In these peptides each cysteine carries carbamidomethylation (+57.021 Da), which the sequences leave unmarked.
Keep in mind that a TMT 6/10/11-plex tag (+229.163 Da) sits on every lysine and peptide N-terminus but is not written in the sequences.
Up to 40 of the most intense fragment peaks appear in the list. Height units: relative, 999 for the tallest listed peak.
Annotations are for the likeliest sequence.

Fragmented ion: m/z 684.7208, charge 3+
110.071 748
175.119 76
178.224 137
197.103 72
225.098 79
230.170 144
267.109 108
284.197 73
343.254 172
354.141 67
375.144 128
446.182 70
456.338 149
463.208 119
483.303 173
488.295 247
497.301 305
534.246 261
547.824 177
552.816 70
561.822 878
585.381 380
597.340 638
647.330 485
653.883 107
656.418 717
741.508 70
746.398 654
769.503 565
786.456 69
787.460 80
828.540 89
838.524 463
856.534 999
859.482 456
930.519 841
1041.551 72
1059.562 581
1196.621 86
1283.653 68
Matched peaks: 175.12 is y1+ +R, 463.21 is y4+ +ACG, 534.25 is y5+ +A, 647.33 is y6+ +L, 746.40 is y7+ +V, 859.48 is y8+ +I, 930.52 is y9+ +A, 1059.56 is y10+ +E, 1196.62 is y11+ +H, 1283.65 is y12+ +S, 343.25 is b1+ +L, 456.34 is b2+ +I, 585.38 is b3+ +E, 656.42 is b4+ +A, 769.50 is b5+ +L, 856.53 is b6+ +S, 497.30 is b7++ +H, 561.82 is b8++ +E, 597.34 is b9++ +A, 653.88 is b10++ +I, 375.14 is y3-NH3+, 446.18 is y4-NH3+, 1041.55 is y10-H2O+, 838.52 is b6-H2O+, 488.30 is b7-H2O++, 552.82 is b8-H2O++, 741.51 is a5+, 828.54 is a6+, 197.10 is int SH-CO, 225.10 is int SH, 267.11 is int HE, 284.20 is int AIV, 354.14 is int SHE, 110.07 is immonium H, 230.17 is intact tag
Leading candidate: LIEALSHEAIVLAACGR
Match confidence: near certain
Modified residues: only the fixed ones
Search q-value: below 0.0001
Protein match: Protein RCC2 (Rcc2, Q8BK67)
Observed mass: 2051.141 Da
Residues the ladder does not order: A14-G16

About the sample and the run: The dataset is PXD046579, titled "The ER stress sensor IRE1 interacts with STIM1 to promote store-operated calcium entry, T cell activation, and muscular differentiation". organism=Mus musculus. Experimental condition: strain: mouse embryonic fibroblasts; material: cells; medium: 25 mM glucose medium; extract: Fe-NTA phosphopeptide enrichment; mixed genotypes: IRE1 knockout and IRE1 knockout with IRE1-HA re-expression. The digestion used trypsin. The spectra come from Orbitrap Fusion Lumos, and fragmentation was by HCD.